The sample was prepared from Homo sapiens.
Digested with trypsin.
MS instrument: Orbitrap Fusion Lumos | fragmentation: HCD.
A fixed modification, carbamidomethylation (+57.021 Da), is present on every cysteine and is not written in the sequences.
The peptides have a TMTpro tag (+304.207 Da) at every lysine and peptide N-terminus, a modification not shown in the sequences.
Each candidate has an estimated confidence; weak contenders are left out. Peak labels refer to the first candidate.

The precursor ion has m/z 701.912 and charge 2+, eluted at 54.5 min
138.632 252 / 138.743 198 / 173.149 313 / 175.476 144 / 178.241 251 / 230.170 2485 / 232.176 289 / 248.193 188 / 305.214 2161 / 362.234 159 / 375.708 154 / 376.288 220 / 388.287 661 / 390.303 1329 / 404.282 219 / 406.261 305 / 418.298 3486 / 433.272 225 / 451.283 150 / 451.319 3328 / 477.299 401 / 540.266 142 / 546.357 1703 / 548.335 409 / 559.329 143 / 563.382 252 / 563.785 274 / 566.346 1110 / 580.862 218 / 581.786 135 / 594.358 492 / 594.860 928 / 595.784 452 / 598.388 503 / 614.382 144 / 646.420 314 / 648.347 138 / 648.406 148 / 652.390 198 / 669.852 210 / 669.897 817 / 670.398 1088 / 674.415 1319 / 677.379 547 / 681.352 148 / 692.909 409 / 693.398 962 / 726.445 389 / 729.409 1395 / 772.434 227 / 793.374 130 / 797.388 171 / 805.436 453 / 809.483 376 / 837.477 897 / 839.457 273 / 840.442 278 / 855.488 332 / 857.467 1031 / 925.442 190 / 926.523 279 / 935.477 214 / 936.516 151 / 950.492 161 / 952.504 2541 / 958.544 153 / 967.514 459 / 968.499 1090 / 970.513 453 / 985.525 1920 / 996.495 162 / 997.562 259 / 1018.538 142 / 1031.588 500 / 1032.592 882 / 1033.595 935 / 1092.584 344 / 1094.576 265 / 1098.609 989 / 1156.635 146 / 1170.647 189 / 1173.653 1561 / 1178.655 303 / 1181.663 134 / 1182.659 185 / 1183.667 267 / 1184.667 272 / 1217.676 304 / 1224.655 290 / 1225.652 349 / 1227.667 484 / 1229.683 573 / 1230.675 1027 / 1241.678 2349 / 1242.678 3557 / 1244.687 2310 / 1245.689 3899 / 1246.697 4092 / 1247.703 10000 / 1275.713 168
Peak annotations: 451.319 = y1, 598.388 = y2, 726.445 = y3, 855.488 = y4, 926.523 = y5, 997.562 = y6, 406.261 = b1, 477.299 = b2, 548.335 = b3, 677.379 = b4, 805.436 = b5, 952.504 = b6, 837.477 = y4-H2O, 935.477 = b6-NH3, 692.909 = p-H2O^2, 693.398 = p-NH3^2, 305.214 = cleaved tag
First choice: TAAEQFK [very strong, 99%]
PTMs: only the fixed ones | Elemental formula: C51[13C]14H105N11[15N]4O18 | Intensity explained: 18% | Bond coverage: 6 of 6 | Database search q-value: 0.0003 | Source protein: Spindle and kinetochore-associated protein 2 (SKA2, Q8WVK7) | Organism: Homo sapiens | Order not shown by the fragments: none